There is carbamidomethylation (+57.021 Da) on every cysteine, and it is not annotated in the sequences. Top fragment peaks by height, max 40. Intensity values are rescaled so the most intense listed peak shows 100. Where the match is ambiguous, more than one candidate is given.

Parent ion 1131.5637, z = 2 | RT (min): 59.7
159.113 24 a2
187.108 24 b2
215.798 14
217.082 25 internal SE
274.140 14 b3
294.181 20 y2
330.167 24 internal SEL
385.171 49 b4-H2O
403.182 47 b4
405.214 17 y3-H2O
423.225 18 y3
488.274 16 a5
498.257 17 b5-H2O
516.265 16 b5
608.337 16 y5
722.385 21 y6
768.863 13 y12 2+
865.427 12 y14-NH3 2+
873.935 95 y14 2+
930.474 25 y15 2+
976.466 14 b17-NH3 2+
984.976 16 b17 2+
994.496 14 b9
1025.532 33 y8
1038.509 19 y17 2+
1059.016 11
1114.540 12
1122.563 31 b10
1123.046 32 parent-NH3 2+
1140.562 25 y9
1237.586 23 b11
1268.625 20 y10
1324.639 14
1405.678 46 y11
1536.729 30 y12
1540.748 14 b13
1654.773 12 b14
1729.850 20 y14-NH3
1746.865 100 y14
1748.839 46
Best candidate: SVSELPIMHQDW(kyn)LNGKEFK 0.90
Modified residues: oxidation to kynurenine on W12
Monoisotopic mass: 2261.1151 Da
Precursor error: -1.0 ppm
Bonds covered: 13 of 18
Stretches of unproven order: S1-V2, P6-I7, W12-L13, G15-K16, F18-K19

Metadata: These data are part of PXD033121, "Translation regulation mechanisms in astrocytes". Source organism: Mus musculus. Proteolysis was carried out with trypsin. Note that the data were acquired on Q Exactive HF with HCD fragmentation.